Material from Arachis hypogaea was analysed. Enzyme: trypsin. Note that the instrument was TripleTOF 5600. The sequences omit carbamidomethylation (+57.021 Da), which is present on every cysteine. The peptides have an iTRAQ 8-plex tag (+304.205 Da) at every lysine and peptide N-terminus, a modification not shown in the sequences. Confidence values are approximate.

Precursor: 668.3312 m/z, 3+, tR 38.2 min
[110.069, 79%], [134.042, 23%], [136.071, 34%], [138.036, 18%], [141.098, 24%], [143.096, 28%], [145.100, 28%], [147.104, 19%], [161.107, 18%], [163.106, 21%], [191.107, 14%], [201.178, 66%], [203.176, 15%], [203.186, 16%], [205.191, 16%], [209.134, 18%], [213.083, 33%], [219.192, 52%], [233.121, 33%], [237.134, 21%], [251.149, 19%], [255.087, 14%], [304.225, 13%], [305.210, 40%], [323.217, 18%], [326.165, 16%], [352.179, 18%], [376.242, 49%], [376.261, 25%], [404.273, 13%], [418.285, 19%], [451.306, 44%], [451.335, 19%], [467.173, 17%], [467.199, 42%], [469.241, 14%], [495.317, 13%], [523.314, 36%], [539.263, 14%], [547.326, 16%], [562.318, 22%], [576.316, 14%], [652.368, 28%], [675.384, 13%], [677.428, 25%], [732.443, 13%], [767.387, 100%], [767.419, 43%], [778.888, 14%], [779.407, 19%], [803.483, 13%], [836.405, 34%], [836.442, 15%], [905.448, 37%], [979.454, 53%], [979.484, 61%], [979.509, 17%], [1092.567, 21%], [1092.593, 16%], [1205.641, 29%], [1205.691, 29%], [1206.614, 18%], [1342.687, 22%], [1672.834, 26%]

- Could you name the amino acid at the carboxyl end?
  D, aspartate.

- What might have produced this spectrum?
  AFEDPDIIHVDDVVD (0.99)

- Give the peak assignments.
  [(110.069, "H immonium"), (134.042, "y1"), (305.210, "whole tag"), (376.242, "b1"), (495.317, "a2"), (523.314, "b2"), (652.368, "b3"), (767.387, "b4"), (778.888, "b11^2"), (836.405, "b12^2"), (979.454, "b6"), (1092.567, "b7"), (1205.641, "b8"), (1342.687, "b9")]

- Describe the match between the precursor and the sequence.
  The deviation from the calculated m/z of 668.3352 is -6.0 ppm.

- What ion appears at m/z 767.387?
  For m/z 767.387, the assignment is b4: the first 4 residues (AFED), charge 1+.

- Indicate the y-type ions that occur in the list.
  y1.

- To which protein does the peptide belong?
  Obg-like ATPase 1 (Ahy_B04g069871, A0A444ZDX5), residues 128 to 142.